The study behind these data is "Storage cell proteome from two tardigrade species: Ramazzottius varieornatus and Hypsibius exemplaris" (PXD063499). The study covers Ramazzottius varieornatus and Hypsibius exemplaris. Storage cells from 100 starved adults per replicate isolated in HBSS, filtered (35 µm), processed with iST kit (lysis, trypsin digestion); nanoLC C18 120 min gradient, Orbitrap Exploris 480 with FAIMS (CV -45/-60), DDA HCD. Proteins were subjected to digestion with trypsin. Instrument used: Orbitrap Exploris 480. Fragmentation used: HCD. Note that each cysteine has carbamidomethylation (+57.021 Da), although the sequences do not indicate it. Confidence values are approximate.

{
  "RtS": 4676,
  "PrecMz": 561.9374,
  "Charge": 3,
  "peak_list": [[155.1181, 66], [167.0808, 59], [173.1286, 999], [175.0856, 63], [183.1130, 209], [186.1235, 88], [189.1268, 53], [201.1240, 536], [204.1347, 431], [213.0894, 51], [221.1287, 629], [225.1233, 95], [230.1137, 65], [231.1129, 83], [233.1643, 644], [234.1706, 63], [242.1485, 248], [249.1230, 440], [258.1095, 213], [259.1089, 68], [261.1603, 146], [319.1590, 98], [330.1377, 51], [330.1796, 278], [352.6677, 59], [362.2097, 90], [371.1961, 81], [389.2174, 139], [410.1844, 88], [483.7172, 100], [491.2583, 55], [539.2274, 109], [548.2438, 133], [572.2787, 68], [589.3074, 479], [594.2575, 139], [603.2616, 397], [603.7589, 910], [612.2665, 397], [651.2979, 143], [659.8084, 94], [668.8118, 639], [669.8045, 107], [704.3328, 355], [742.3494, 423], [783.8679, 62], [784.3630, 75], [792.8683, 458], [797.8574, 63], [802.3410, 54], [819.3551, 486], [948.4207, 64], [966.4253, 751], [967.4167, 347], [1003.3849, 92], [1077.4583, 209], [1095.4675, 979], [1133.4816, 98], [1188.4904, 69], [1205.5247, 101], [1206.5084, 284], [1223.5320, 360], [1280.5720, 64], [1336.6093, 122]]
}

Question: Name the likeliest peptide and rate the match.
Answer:
* VTFLQEFDDNRDGK [0.99]

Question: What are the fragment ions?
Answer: {"a(2)": 173.1286, "b(2)-18": 183.1130, "y(2)-18": 186.1235, "b(2)": 201.1240, "y(2)": 204.1347, "internal TF-28": 221.1287, "internal QE-28": 230.1137, "internal TF-18": 231.1129, "internal FL-28": 233.1643, "internal LQ": 242.1485, "internal TF": 249.1230, "internal QE": 258.1095, "internal FL": 261.1603, "y(3)": 319.1590, "b(3)-18": 330.1796, "y(6)^2": 352.6677, "internal TFL": 362.2097, "internal FLQ": 389.2174, "y(7)^2": 410.1844, "y(8)^2": 483.7172, "y(9)-18^2": 539.2274, "y(9)^2": 548.2438, "y(5)-17": 572.2787, "y(5)": 589.3074, "y(10)-18^2": 603.2616, "y(10)-17^2": 603.7589, "y(10)^2": 612.2665, "y(11)-18^2": 659.8084, "y(11)^2": 668.8118, "y(6)": 704.3328, "y(12)^2": 742.3494, "y(13)-18^2": 783.8679, "y(13)-17^2": 784.3630, "y(13)^2": 792.8683, "y(7)-17": 802.3410, "y(7)": 819.3551, "y(8)-18": 948.4207, "y(8)": 966.4253, "y(9)-18": 1077.4583, "y(9)": 1095.4675, "y(10)-18": 1205.5247, "y(10)-17": 1206.5084, "y(10)": 1223.5320, "y(11)": 1336.6093}

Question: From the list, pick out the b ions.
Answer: b2.

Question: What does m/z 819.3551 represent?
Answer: m/z: 819.3551 | Ion: y(7) | Description: the last 7 residues (DDNRDGK), charge 1+

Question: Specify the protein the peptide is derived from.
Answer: EF-hand domain-containing protein (RvY_12713-1, A0A1D1VU49, Ramazzottius varieornatus), residues 90 to 103.